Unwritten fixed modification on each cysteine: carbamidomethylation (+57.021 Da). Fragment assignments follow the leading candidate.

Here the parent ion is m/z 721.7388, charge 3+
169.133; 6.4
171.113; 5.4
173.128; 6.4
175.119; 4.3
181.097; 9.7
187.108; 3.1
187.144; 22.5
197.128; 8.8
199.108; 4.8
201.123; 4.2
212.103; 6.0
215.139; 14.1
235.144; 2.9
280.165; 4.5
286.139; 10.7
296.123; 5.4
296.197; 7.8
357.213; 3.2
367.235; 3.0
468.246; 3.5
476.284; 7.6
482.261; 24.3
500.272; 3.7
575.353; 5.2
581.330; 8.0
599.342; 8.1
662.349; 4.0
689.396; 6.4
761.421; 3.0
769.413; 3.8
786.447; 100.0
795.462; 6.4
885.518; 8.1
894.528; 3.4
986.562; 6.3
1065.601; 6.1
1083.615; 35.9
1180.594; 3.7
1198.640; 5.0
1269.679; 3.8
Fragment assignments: 175.119 y1 +R, 476.284 y4 +TVT, 575.353 y5 +V, 689.396 y6 +N, 786.447 y7 +P, 885.518 y8 +V, 986.562 y9 +T, 1083.615 y10 +P, 1198.640 y11 +D, 1269.679 y12 +A, 215.139 b2 +TL, 500.272 b5 +LGD, 599.342 b6 +V, 795.462 b8 +PV, 894.528 b9 +V, 769.413 y7-NH3, 1065.601 y10-H2O, 197.128 b2-H2O, 367.235 b4-H2O, 482.261 b5-H2O, 581.330 b6-H2O, 187.144 a2, 171.113 int LG, 173.128 int TV-CO, 181.097 int PT-H2O, 199.108 int PT, 201.123 int TV, 212.103 int PN, 286.139 int LGD, 296.197 int VPV
Assignment: TLLGDVPVVADPTVPNVTVTR (firm, 99%)
Formula: C96H163N25O31
Theoretical neutral mass: 2162.1947 Da
Precursor error: -0.1 ppm
Intensity explained: 90%
Bonds covered: 14 of 20
Protein's organism: Mus musculus
Order taken from the database: T1-L2, L3-D5, P7-V8, T18-T20

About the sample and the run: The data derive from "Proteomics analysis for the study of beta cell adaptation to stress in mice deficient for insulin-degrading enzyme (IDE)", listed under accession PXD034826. Sample origin: Mus musculus. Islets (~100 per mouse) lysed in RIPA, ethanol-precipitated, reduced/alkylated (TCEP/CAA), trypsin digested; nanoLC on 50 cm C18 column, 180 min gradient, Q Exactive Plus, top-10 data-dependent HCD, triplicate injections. Sample conditions: strain: NOD; material: pancreatic islets. Proteolytic enzyme: trypsin. The peak lists were processed by MaxQuant, which moves fragments of known charge to their 1+ m/z.